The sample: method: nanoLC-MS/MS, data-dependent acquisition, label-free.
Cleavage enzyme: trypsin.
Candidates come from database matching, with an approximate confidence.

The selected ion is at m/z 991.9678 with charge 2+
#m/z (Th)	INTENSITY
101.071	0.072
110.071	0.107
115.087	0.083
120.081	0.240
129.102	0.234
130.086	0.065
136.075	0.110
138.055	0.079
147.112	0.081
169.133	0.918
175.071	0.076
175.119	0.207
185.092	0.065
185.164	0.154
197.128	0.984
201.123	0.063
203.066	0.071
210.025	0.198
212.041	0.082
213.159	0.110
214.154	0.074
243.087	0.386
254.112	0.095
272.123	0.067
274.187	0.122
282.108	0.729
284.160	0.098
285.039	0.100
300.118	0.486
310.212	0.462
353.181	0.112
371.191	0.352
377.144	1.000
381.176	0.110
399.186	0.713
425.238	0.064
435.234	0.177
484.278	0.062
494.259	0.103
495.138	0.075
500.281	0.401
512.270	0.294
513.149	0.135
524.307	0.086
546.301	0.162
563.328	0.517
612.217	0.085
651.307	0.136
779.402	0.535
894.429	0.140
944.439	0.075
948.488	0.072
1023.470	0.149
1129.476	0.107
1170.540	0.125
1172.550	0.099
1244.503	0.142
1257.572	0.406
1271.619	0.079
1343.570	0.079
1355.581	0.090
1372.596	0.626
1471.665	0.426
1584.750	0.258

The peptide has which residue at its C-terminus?
Lysine (K).

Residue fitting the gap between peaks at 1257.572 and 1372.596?
The interval measures 115.024 and matches aspartate (D), residue mass 115.027.

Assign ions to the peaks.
{"147.112": "y1 +K", "563.328": "y4 +PYR", "779.402": "y6 +SE", "894.429": "y7 +D", "1023.470": "y8 +E", "1170.540": "y9 +F", "1257.572": "y10 +S", "1372.596": "y11 +D", "1471.665": "y12 +V", "1584.750": "y13 +L", "203.066": "b2 +DS", "300.118": "b3 +P", "399.186": "b4 +V", "512.270": "b5 +L", "129.102": "y1-18", "130.086": "y1-17", "546.301": "y4-17", "1355.581": "y11-17", "282.108": "b3-18", "381.176": "b4-18", "494.259": "b5-18", "175.071": "a2", "272.123": "a3", "371.191": "a4", "484.278": "a5", "169.133": "PV-28 internal", "185.092": "SP internal", "185.164": "VL-28 internal", "197.128": "PV internal", "213.159": "VL internal", "284.160": "SPV internal", "310.212": "PVL internal", "524.307": "PVLVD internal", "120.081": "immonium F", "136.075": "immonium Y"}

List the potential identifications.
- DSPVLVDSFEDSEPYRK, 99%